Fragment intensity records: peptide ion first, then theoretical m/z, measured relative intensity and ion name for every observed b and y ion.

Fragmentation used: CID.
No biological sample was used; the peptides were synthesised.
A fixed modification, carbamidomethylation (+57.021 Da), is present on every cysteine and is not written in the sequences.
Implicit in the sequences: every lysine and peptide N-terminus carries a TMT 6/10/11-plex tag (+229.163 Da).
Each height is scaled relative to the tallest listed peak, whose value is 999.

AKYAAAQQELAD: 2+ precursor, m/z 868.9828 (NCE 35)
[447.209,20] [y4] / [517.824,30] [b6²⁺] / [581.853,110] [b7²⁺] / [645.882,250] [b8²⁺] / [658.465,30] [b2] / [703.326,10] [y6] / [710.403,999] [b9²⁺] / [766.945,989] [b10²⁺] /
[802.464,829] [b11²⁺] / [821.529,40] [b3] / [892.566,50] [b4] / [963.603,50] [b5] / [1034.640,70] [b6] / [1162.698,60] [b7] / [1290.757,20] [b8]

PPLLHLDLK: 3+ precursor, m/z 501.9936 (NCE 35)
[359.239,10] [y4²⁺] / [376.276,250] [y1] / [394.255,879] [b5²⁺] / [427.768,220] [y5²⁺] / [450.797,330] [b6²⁺] / [484.311,30] [y6²⁺] / [489.360,410] [y2] / [508.311,330] [b7²⁺] /
[537.360,130] [b3] / [564.853,150] [b8²⁺] / [589.379,10] [y8²⁺] / [604.387,819] [y3] / [650.444,999] [b4] / [717.471,529] [y4] / [787.503,90] [b5] / [854.530,30] [y5]

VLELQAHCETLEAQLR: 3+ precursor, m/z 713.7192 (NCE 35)
[208.634,10] [y3²⁺] / [288.203,21] [y2] / [329.239,73] [b1] / [416.262,52] [y3] / [442.323,104] [b2] / [487.299,395] [y4] / [510.806,385] [b7²⁺] / [560.277,52] [y9²⁺] /
[571.365,552] [b3] / [590.821,395] [b8²⁺] / [616.341,323] [y5] / [628.806,562] [y10²⁺] / [655.342,437] [b9²⁺] / [664.325,177] [y11²⁺] / [684.449,385] [b4] / [705.866,94] [b10²⁺] /
[729.425,239] [y6] / [762.408,114] [b11²⁺] / [784.896,177] [y13²⁺] / [812.508,614] [b5] / [826.929,500] [b12²⁺] / [830.473,500] [y7] / [849.417,94] [y14²⁺] / [862.448,156] [b13²⁺] /
[883.545,999] [b6] / [905.959,125] [y15²⁺] / [926.477,156] [b14²⁺] / [959.516,603] [y8] / [983.019,42] [b15²⁺] / [1020.604,83] [b7] / [1119.546,843] [y9] / [1180.635,10] [b8] /
[1256.605,135] [y10] / [1327.642,52] [y11]

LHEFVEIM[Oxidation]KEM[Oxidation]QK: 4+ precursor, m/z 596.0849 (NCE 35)
[240.660,26] [b2²⁺] / [252.671,13] [y2²⁺] / [305.182,171] [b3²⁺] / [326.189,39] [y3²⁺] / [343.254,39] [b1] / [376.276,184] [y1] / [378.716,605] [b4²⁺] / [379.895,39] [y5³⁺] /
[390.710,13] [y4²⁺] / [428.250,329] [b5²⁺] / [428.907,197] [y6³⁺] / [466.601,237] [y7³⁺] / [480.313,145] [b2] / [492.771,999] [b6²⁺] / [504.334,184] [y2] / [509.616,92] [y8³⁺] /
[534.642,486] [b9³⁺] / [542.638,197] [y9³⁺] / [549.313,342] [b7²⁺] / [569.339,289] [y5²⁺] / [577.657,421] [b10³⁺] / [609.356,145] [b3] / [622.831,184] [b8²⁺] / [626.668,184] [b11³⁺] /
[634.675,105] [y11³⁺] / [642.856,736] [y6²⁺] / [651.370,118] [y3] / [669.355,105] [b12³⁺] / [699.398,486] [y7²⁺] / [756.424,131] [b4] / [763.920,683] [y8²⁺] / [780.412,145] [y4] /
[801.460,66] [b9²⁺] / [813.454,289] [y9²⁺] / [855.493,118] [b5] / [865.981,53] [b10²⁺] / [886.988,79] [y10²⁺] / [939.499,26] [b11²⁺] / [984.535,79] [b6] / [1097.619,26] [b7]

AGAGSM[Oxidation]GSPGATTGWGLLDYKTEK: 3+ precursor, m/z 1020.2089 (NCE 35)
[376.276,125] [y1] / [563.847,999] [y5²⁺] / [606.366,125] [y3] / [621.361,125] [y6²⁺] / [762.956,125] [y9²⁺] / [864.408,375] [b8] / [884.506,125] [y11²⁺] / [935.030,125] [y12²⁺] /
[963.624,125] [y4] / [985.554,250] [y13²⁺] / [1089.520,125] [b11] / [1098.109,749] [y16²⁺] / [1126.687,250] [y5] / [1170.136,250] [y18²⁺] / [1227.130,125] [b21²⁺] / [1241.714,250] [y6] /
[1315.680,125] [y21²⁺] / [1342.176,125] [b23²⁺] / [1354.798,125] [y7] / [1379.710,125] [y23²⁺] / [1524.904,125] [y9] / [1869.052,125] [y12] / [1932.932,250] [b19]

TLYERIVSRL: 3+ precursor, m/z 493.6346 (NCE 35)
[372.248,599] [y6²⁺] / [375.235,100] [y3] / [444.302,200] [b2] / [446.758,500] [b5²⁺] / [474.303,999] [y4] / [552.834,100] [b7²⁺] / [587.388,400] [y5] / [596.350,200] [b8²⁺] /
[607.365,300] [b3] / [736.408,300] [b4]

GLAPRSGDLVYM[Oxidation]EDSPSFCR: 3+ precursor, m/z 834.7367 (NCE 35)
[400.276,30] [b2] / [471.313,61] [b3] / [492.277,939] [b8²⁺] / [548.819,30] [b9²⁺] / [598.353,61] [b10²⁺] / [666.303,182] [y5] / [679.885,91] [b11²⁺] / [724.467,30] [b5] /
[753.335,787] [y6] / [817.924,121] [b13²⁺] / [868.520,121] [b7] / [875.438,999] [b14²⁺] / [918.954,121] [b15²⁺] / [997.404,61] [y8] / [1016.449,61] [y17²⁺] / [1084.530,30] [b18²⁺] /
[1144.440,30] [y9] / [1164.546,61] [b19²⁺] / [1307.503,61] [y10] / [1519.656,151] [y12]

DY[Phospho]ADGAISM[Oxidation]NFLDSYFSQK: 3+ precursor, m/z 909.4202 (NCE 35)
[296.187,11] [y3²⁺] / [345.197,55] [b1] / [376.276,450] [y1] / [451.253,33] [y5²⁺] / [494.769,22] [y6²⁺] / [504.334,198] [y2] / [588.227,66] [b2] / [591.366,538] [y3] /
[608.824,33] [y8²⁺] / [659.264,110] [b3] / [738.435,791] [y4] / [739.380,274] [y10²⁺] / [774.291,176] [b4] / [831.312,143] [b5] / [856.414,625] [y12²⁺] / [901.498,219] [y5] /
[902.349,110] [b6] / [948.474,55] [y14²⁺] / [976.985,88] [y15²⁺] / [988.530,241] [y6] / [1015.434,999] [b7] / [1034.498,33] [y16²⁺] / [1070.017,154] [y17²⁺] / [1102.466,121] [b8] /
[1103.557,428] [y7] / [1191.532,384] [y18²⁺] / [1216.641,208] [y8] / [1249.501,143] [b9] / [1363.544,77] [b10] / [1477.752,33] [y10] / [1510.612,88] [b11] / [1623.696,55] [b12] /
[1624.788,44] [y11] / [1738.723,33] [b13]

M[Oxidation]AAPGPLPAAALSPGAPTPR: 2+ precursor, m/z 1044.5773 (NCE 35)
[377.206,30] [b1] / [448.243,80] [b2] / [470.272,30] [y4] / [519.280,240] [b3] / [673.354,20] [b5] / [695.383,170] [y7] / [782.416,100] [y8] / [785.441,80] [y17²⁺] /
[820.960,50] [y18²⁺] / [883.491,70] [b7] / [895.500,50] [y9] / [966.537,50] [y10] / [980.544,10] [b8] / [1051.581,10] [b9] / [1108.611,20] [y12] / [1122.618,20] [b10] /
[1193.655,20] [b11] / [1205.664,380] [y13] / [1306.739,40] [b12] / [1318.748,10] [y14] / [1393.771,60] [b13] / [1415.801,110] [y15] / [1472.822,70] [y16] / [1569.875,999] [y17] /
[1618.882,20] [b16] / [1640.912,90] [y18] / [1711.949,70] [y19]

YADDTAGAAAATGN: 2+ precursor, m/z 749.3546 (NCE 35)
[291.130,185] [y3] / [362.167,185] [y4] / [433.204,222] [y5] / [464.271,37] [b2] / [504.241,259] [y6] / [575.278,37] [y7] / [579.298,37] [b3] / [632.300,259] [y8] /
[694.325,111] [b4] / [703.337,74] [y9] / [795.372,148] [b5] / [866.409,444] [b6] / [923.431,74] [b7] / [994.468,888] [b8] / [1065.505,999] [b9] / [1136.542,888] [b10] /
[1207.579,518] [b11]